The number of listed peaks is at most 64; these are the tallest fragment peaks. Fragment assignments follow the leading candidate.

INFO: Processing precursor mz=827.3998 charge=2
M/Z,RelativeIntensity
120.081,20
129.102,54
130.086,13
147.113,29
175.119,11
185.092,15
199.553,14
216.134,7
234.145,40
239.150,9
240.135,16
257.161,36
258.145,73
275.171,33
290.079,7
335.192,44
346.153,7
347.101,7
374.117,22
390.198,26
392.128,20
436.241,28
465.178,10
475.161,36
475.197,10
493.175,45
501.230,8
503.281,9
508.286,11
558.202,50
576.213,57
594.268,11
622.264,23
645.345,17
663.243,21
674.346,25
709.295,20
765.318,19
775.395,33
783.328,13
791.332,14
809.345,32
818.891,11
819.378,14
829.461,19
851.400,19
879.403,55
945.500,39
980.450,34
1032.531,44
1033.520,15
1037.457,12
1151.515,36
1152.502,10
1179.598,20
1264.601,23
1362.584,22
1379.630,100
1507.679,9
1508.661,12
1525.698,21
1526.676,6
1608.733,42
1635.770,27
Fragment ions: 1379.63 -> b13 | 258.15 -> y2-NH3 | 879.40 -> b8 | 129.10 -> y1-H2O | 1032.53 -> y10 | 945.50 -> y9 | 257.16 -> y2-H2O | 1151.52 -> b11 | 980.45 -> b9 | 775.40 -> y7 | 275.17 -> y2 | 147.11 -> y1 | 390.20 -> y3 | 674.35 -> y6 | 622.26 -> b5 | 1264.60 -> b12 | 1525.70 -> y14 | 709.30 -> b6 | 120.08 -> imm. F | 1179.60 -> y11 | 130.09 -> y1-NH3 | 1508.66 -> y14-NH3 | 594.27 -> a5 | 818.89 -> prec-NH3²⁺ | 475.20 -> b4 | 1507.68 -> b14 | 503.28 -> y4 | 346.15 -> b3 | 290.08 -> internal-C[Carbamidomethyl]E | 347.10 -> internal-GC[Carbamidomethyl]E
Rank 1: KGC[Carbamidomethyl]EFSGLTGNLDQK (confident, 99%)
PTMs: carbamidomethylation on C3
Chemical formula: C69H112N20O25S
Calculated mass: 1652.7828 Da
Bond coverage: 11 of 14
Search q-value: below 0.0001
Order taken from the database: G2-C3, G7-L8, G10-N11

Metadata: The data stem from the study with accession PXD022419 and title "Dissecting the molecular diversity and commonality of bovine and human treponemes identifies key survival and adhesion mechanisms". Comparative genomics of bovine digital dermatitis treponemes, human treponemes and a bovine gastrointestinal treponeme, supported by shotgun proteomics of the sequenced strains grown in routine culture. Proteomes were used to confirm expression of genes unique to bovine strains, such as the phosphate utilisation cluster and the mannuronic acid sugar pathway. Recorded for this sample: organism: Treponema phagedenis; material: cell pellet. Enzyme used for proteolysis: trypsin. These spectra were measured on Q Exactive.